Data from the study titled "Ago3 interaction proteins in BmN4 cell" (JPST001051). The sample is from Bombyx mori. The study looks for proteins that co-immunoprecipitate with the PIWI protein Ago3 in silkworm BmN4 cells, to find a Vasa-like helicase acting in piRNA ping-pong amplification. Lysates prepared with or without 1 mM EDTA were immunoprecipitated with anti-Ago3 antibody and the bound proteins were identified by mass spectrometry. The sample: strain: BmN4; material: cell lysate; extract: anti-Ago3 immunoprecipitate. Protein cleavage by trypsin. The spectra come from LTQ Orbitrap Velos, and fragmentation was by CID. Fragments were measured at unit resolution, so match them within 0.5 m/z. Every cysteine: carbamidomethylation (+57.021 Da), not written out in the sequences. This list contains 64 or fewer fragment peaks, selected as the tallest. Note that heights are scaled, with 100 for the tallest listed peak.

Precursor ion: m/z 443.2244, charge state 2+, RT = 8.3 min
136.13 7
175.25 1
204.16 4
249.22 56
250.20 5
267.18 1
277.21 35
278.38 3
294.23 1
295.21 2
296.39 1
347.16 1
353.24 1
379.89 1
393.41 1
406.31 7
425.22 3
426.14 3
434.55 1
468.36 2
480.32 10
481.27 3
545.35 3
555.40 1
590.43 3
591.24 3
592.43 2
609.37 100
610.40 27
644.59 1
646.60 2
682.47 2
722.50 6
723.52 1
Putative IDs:
* YIESVM(+15.99)K, probability 0.99
Theoretical neutral mass: 884.4314 Da
Precursor error: +3.3 ppm
Intensity explained: 82%
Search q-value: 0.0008
Precursor neutral mass: 884.434 Da
Annotation: 609.37 y5; 249.22 a2; 277.21 b2; 610.40 y5 13C; 480.32 y4; 406.31 b3; 722.50 y6; 481.27 y4 13C; 294.23 y2; 723.52 y6 13C